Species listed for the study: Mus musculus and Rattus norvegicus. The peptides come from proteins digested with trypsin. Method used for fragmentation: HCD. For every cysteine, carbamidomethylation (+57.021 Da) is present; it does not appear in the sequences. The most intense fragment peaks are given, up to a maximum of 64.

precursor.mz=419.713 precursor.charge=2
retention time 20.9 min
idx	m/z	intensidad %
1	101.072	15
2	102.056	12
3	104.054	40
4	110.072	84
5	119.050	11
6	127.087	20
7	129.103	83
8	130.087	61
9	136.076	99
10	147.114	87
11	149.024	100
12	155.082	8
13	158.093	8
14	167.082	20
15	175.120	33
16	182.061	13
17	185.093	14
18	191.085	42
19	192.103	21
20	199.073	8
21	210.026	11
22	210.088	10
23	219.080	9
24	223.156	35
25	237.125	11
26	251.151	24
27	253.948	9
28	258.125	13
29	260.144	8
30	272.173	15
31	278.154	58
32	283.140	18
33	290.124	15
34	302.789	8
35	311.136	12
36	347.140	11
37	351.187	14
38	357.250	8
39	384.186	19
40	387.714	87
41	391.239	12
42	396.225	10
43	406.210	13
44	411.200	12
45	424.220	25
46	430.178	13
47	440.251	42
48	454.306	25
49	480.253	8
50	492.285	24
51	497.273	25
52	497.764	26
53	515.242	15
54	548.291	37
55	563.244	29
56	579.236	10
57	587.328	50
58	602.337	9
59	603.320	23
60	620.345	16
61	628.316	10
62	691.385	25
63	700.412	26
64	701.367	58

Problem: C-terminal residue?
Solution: Lysine (K)

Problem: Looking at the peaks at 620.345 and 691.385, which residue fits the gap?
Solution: That is a gap of 71.040, so it matches alanine (A) (residue mass 71.037).

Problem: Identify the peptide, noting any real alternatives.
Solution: M[+15.9949]AQTIMK
Confidence: 0.99
Runners-up: none

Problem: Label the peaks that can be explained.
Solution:
imm Q 101.072
imm M 104.054
y1-H2O 129.103
y1-NH3 130.087
y1 147.114
b2-CH4SO 155.082
a2 191.085
b2 219.080
y2-H2O 260.144
y2 278.154
b3-CH4SO 283.140
b3 347.140
parent-CH4SO(2+) 387.714
y3 391.239
parent-NH3(2+) 411.200
b4-H2O 430.178
y4 492.285
b5-CH4SO 497.273
y5-H2O 602.337
y5-NH3 603.320
y5 620.345
b6-CH4SO 628.316
y6 691.385

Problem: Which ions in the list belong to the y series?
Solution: y1, y2, y3, y4, y5 and y6.

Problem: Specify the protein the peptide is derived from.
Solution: V-type proton ATPase subunit D (Atp6v1d, P57746, Mus musculus), residues 14 to 20 (not unique: other genes encoding it, 1).

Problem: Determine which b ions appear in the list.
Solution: b2 and b3.

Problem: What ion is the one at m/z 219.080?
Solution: m/z 219.080 is assigned as b2, that is, the first 2 residues (MA), charge 1+.